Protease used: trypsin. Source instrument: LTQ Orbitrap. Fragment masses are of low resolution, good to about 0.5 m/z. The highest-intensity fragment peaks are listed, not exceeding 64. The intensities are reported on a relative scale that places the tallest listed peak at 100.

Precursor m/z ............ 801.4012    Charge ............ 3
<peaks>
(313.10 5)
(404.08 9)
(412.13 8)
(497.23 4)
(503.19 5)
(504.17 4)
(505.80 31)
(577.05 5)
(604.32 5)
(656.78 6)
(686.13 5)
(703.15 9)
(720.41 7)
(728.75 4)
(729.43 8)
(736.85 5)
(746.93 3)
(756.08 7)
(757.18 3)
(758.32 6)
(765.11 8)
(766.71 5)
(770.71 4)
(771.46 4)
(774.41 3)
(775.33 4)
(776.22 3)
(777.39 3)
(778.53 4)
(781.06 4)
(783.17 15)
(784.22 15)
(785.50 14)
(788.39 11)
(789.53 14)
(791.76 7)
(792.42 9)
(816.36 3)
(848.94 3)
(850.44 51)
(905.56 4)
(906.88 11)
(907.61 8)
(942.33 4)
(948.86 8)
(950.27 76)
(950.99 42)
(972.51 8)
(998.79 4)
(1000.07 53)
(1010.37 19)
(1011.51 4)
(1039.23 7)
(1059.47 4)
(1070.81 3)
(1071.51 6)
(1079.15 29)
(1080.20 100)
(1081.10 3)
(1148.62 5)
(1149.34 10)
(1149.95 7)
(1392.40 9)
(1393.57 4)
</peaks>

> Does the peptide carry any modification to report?
Yes. Mods: carbamidomethylation on C3, carbamidomethylation on C9 and a heavy SILAC label on K22.

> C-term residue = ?
K = lysine.

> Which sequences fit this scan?
NEC(cam)VSLINC(cam)SSQPPLVSHGIGK(+6)
Probability correct: 99%
Could also be: n/a

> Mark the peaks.
1010.37 = y10, 505.80 = y10 2+, 656.78 = y13 2+, 906.88 = y17 2+, 950.27 = y18 2+, 1000.07 = y19 2+, 1080.20 = y20 2+, 404.08 = b3, 503.19 = b4, 1392.40 = b12, 788.39 = a7, 1149.34 = a10, 703.15 = b6 or y7, 850.44 = y16 2+ or b15 2+, 1011.51 = y10 M+1, 1393.57 = b12 M+1

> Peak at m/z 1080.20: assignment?
m/z 1080.20 is labelled y20 2+, which refers to the last 20 residues (CVSLINCSSQPPLVSHGIGK), charge 2+.